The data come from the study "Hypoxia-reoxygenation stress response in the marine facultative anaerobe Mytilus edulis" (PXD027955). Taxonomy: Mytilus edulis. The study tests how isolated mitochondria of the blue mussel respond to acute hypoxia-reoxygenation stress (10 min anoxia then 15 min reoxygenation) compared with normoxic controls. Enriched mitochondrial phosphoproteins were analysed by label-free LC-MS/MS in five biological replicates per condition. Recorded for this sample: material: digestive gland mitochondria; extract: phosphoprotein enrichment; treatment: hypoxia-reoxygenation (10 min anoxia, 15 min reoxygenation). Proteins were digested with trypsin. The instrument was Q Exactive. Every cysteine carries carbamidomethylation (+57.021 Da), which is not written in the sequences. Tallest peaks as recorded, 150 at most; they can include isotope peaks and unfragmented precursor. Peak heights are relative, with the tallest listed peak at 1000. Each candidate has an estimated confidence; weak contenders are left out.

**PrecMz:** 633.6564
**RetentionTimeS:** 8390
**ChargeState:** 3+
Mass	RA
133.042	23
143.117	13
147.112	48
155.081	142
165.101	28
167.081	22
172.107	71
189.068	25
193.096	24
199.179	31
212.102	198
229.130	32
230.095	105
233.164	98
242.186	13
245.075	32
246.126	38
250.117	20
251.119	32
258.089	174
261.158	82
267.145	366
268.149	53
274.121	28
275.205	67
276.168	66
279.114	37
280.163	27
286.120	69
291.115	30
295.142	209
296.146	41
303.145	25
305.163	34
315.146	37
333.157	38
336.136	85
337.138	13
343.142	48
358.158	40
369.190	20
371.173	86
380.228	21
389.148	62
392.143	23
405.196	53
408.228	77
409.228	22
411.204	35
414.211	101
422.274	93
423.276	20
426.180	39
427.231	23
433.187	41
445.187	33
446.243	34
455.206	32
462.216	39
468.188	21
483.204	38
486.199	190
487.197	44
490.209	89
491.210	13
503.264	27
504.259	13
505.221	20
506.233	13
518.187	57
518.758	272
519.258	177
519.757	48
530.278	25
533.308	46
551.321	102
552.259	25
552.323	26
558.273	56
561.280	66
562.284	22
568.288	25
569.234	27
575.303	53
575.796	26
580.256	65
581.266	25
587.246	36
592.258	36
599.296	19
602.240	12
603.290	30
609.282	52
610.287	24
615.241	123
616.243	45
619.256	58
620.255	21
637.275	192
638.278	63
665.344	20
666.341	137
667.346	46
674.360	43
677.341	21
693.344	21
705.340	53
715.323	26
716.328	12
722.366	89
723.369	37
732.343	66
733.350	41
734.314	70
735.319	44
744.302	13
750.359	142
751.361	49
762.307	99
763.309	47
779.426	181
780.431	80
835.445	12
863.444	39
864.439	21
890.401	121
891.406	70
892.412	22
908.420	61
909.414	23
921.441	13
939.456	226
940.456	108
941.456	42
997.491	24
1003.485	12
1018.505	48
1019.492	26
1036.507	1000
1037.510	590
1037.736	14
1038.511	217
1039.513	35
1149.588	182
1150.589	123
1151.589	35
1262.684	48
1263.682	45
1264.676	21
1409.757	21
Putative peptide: GPGMFFILPCLDEFKK
Est. probability: 99%
Modified residues: only the fixed ones
Chemical formula: C90H135N19O22S2
Ion assignments:
1036.507 → y8
1037.510 → y8 M+1
518.758 → y8^2
939.456 → y7
1038.511 → y8 M+2
295.142 → internal FF
212.102 → b3
637.275 → b6
486.199 → internal PCLD
1149.588 → y9
779.426 → y6
519.258 → y8^2 M+1
258.089 → internal PC
750.359 → b7
155.081 → b2
666.341 → y5
615.241 → internal PCLDE
1150.589 → y9 M+1
940.456 → y7 M+1
230.095 → internal PC-CO
551.321 → y4
762.307 → internal PCLDEF
233.164 → internal FI-CO
422.274 → y3
722.366 → a7
490.209 → b5
371.173 → internal LPC
336.136 → internal GMF
261.158 → internal FI
780.431 → y6 M+1
408.228 → internal FFI
286.120 → internal PGM
275.205 → y2
276.168 → internal FK
732.343 → b7-H2O
580.256 → internal PGMFF
638.278 → b6 M+1
389.148 → internal CLD
518.187 → internal CLDE
575.303 → y9^2
609.282 → a6
751.361 → b7 M+1
1262.684 → y10
519.757 → y8^2 M+2
1018.505 → y8-H2O
147.112 → y1
343.142 → b4
763.309 → internal PCLDEF M+1
667.346 → y5 M+1
533.308 → y4-H2O
616.243 → internal PCLDE M+1
1263.682 → y10 M+1
941.456 → y7 M+2
433.187 → internal PGMF
733.350 → b7-H2O M+1
296.146 → internal FF M+1
358.158 → internal LDE
462.216 → a5
426.180 → internal MFF
863.444 → b8
483.204 → internal GMFF
246.126 → internal CL-CO
315.146 → a4
723.369 → a7 M+1
279.114 → internal MF
1151.589 → y9 M+2
1039.513 → y8 M+3
245.075 → internal DE
251.119 → internal MF-CO
274.121 → internal CL
552.323 → y4 M+1
1019.492 → y8-NH3
189.068 → internal GM
610.287 → a6 M+1
133.042 → imm. C(cam)
392.143 → internal DEF
409.228 → internal FFI M+1
1264.676 → y10 M+2
693.344 → internal PGMFFI
1409.757 → y11
423.276 → y3 M+1
337.138 → internal GMF M+1
921.441 → y7-H2O
491.210 → b5 M+1
835.445 → a8